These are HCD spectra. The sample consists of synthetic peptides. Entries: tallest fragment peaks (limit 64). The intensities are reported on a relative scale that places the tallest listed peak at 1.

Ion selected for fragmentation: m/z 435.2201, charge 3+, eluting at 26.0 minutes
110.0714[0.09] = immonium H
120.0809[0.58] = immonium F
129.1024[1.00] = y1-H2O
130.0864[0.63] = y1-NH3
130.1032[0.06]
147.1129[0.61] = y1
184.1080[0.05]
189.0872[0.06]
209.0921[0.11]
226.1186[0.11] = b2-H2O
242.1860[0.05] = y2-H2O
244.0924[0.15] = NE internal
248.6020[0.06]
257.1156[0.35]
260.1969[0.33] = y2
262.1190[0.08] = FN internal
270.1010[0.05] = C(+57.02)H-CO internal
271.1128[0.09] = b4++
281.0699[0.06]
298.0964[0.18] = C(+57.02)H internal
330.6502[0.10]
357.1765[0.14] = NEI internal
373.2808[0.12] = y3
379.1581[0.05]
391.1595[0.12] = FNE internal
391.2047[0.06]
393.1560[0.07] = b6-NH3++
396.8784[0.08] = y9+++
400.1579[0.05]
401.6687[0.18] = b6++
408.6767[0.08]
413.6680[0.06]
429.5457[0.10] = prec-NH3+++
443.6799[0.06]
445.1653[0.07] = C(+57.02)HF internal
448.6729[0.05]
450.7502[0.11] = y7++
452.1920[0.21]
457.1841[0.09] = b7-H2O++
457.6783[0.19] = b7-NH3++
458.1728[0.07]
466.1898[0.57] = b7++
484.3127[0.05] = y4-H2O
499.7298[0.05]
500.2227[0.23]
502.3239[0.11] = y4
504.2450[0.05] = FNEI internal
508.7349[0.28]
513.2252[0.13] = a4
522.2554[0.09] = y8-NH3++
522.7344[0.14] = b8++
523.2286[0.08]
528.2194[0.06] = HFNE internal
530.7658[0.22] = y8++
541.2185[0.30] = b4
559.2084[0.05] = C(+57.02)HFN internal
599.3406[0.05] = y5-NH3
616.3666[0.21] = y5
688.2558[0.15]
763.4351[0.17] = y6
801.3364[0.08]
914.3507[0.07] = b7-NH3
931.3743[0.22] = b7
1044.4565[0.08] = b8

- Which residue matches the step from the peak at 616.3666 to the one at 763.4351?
  The separation is 147.0685, consistent with phenylalanine (F) at residue mass 147.0684.

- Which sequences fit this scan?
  {"DKC(+57.02)HFNEILK": "almost certain, 99%"}